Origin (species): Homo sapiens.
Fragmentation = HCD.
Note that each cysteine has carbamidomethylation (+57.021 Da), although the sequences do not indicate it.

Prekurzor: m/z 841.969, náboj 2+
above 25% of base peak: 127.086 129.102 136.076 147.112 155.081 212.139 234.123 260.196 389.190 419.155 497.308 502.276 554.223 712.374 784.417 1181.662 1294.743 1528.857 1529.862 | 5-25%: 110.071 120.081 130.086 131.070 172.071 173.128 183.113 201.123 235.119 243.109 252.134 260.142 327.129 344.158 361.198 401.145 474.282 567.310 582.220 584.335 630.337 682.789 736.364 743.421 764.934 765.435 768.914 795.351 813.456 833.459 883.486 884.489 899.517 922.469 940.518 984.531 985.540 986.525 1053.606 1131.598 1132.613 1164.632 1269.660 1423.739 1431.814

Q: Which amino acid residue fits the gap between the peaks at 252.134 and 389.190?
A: It works out to 137.056, which fits histidine (H) (residue mass 137.059).

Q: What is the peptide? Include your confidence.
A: GPPHLQIRPPSQDLK (confident)

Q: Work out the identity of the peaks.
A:
m/z 147.11: y1
m/z 260.20: y2
m/z 784.42: y7
m/z 940.52: y8
m/z 1053.61: y9
m/z 1181.66: y10
m/z 1294.74: y11
m/z 1431.81: y12
m/z 1528.86: y13
m/z 764.93: y13^2
m/z 813.46: y14^2
m/z 155.08: b2
m/z 252.13: b3
m/z 389.19: b4
m/z 502.28: b5
m/z 630.34: b6
m/z 743.42: b7
m/z 899.52: b8
m/z 1423.74: b13
m/z 712.37: b13^2
m/z 768.91: b14^2
m/z 129.10: y1-18
m/z 130.09: y1-17
m/z 1164.63: y10-17
m/z 234.12: b3-18
m/z 127.09: a2
m/z 361.20: a4
m/z 474.28: a5
m/z 833.46: precursor-17^2
m/z 235.12: internal PH
m/z 110.07: imm H
m/z 765.44: y13^2+i
m/z 1529.86: y13+i